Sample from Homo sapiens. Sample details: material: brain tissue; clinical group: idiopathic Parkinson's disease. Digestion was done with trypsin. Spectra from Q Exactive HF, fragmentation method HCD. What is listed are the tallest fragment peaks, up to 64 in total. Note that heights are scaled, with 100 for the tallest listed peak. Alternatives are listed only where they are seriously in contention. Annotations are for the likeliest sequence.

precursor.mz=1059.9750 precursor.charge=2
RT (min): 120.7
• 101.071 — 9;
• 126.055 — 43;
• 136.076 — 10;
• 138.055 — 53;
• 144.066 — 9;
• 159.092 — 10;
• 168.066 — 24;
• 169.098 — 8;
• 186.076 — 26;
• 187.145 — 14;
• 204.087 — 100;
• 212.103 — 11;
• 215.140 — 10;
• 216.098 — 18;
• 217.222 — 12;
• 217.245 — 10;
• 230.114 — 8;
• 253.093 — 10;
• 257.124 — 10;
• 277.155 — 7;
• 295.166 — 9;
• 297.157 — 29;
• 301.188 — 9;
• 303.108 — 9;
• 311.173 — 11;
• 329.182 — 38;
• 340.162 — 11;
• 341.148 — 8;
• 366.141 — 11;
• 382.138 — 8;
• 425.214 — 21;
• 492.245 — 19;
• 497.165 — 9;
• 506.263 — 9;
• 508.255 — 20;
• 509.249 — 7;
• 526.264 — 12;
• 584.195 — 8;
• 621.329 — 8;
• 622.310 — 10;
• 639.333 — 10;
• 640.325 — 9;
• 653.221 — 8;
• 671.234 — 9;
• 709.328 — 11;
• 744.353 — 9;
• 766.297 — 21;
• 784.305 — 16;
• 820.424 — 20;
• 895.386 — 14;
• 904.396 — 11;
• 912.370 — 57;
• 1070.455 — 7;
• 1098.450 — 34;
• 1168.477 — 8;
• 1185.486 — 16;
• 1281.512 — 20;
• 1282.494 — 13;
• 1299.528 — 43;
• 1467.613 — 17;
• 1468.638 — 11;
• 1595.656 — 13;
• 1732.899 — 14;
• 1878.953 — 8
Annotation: 101.07 -> imm. Q; 136.08 -> imm. Y; 159.09 -> imm. W; 253.09 -> b2; 277.16 -> y2-18; 295.17 -> y2; 297.16 -> int PAQ; 311.17 -> int SLQ-18; 329.18 -> int SLQ; 382.14 -> b3; 425.21 -> int PAQQ; 497.17 -> b4; 506.26 -> y4-18; 526.26 -> int PAQQT; 584.20 -> b5; 653.22 -> b6-18; 671.23 -> b6; 766.30 -> b7-18; 784.31 -> b7; 820.42 -> y7; 912.37 -> b8; 1070.46 -> a9; 1098.45 -> b9; 1185.49 -> b10; 1281.51 -> b11-18; 1282.49 -> b11-17; 1299.53 -> b11; 1467.61 -> b13; 1595.66 -> b14
Peptide call: DHEDSSLQWSNPAQQTLY
Confidence in the match: very strong, 99%
Close rivals: none
Formula: C91H131N25O34 | Mass error: +3.0 ppm | Backbone bonds with an ion: 13 of 17 | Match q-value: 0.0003 | From protein: Cell adhesion molecule 3 (CADM3, Q8N126) | Precursor neutral mass: 2117.935 Da | Cleavage: one end was not made by the enzyme | Order not fixed by the main ion series: D1-H2, P12-A13, Q15-T16, L17-Y18